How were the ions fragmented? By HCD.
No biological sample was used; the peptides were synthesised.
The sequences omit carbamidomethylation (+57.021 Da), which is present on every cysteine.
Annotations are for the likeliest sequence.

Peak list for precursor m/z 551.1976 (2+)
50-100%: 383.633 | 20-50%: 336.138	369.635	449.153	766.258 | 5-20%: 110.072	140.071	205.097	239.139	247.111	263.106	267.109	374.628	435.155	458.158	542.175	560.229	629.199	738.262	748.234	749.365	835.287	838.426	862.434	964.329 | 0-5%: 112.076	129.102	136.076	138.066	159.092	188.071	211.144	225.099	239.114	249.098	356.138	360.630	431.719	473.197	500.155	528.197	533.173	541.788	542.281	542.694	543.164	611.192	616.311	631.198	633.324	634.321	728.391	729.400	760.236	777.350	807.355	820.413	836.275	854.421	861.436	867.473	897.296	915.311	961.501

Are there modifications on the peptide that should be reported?
No reportable modification.

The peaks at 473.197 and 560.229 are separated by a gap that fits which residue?
gap=87.032; residue=serine (S); residue mass=87.032

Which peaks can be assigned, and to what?
- 110.072: imm. H
- 159.092: imm. W
- 205.097: y1
- 225.099: int SH
- 239.114: a2
- 249.098: b2-H2O
- 267.109: b2
- 336.138: y2
- 356.138: int SHM
- 374.628: b6-H2O 2+
- 383.633: b6 2+
- 449.153: b7 2+
- 473.197: y3
- 500.155: int CDSH
- 560.229: y4
- 611.192: b5-H2O
- 629.199: b5
- 738.262: a6
- 766.258: b6
- 835.287: y6
- 897.296: b7
- 964.329: y7

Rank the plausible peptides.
{"HECDSHMW": "secure, 99%"}

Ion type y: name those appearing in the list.
y1, y2, y3, y4, y6 and y7.

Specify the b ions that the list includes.
b2, b5, b6 and b7.